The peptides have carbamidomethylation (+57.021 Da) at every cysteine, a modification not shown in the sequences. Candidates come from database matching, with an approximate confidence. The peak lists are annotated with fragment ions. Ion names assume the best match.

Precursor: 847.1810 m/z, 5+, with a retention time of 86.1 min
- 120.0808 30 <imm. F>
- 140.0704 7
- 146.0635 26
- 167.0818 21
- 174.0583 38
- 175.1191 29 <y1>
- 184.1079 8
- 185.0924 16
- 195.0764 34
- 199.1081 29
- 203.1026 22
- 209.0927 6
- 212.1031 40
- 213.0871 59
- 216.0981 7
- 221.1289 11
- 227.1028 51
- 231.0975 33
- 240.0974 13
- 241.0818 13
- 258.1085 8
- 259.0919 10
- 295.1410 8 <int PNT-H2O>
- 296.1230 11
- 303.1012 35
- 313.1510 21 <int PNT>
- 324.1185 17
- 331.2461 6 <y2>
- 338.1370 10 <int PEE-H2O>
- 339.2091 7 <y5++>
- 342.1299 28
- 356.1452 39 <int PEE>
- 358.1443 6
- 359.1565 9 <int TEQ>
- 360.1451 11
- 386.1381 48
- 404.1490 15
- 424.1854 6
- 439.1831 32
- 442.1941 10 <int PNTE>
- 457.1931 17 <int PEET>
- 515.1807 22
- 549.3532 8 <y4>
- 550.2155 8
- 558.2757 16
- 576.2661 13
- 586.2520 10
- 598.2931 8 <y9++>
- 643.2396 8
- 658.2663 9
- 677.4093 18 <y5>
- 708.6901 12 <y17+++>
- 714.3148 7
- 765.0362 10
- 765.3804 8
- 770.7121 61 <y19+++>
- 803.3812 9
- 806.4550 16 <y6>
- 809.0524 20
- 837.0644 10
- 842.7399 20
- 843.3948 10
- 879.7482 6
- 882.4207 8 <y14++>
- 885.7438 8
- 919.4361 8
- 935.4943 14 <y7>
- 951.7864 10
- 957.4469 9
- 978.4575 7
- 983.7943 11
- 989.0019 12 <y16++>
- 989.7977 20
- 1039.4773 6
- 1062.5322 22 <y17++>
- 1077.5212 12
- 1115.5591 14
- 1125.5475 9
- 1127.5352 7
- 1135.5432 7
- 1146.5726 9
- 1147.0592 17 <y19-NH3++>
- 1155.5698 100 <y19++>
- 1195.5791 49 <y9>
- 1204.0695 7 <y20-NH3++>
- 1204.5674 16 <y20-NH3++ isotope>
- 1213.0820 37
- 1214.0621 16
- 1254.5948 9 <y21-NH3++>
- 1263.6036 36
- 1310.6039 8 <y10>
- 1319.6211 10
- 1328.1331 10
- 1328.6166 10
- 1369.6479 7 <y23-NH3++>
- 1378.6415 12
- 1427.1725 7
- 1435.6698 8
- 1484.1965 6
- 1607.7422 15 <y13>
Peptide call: (+28.03)-M(+15.99)ETEQPEETFPNTETNGEFGK(+28.03)RPAEDMEEEQAFK(+28.03)R, 0.40 or another sequence or form, 0.60
Precursor neutral mass: 4230.869 Da

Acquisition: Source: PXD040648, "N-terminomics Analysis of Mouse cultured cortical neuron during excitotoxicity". Taxon: Mus musculus. The sample: strain: C57BL/6; material: primary cortical neurons (embryonic, 7 days in vitro); medium: neurobasal medium with B27; extract: N-terminal peptide enrichment (TAILS); fraction: fraction 1. Peptides were generated by digestion with trypsin. Note that the data were acquired on LTQ Orbitrap with HCD fragmentation.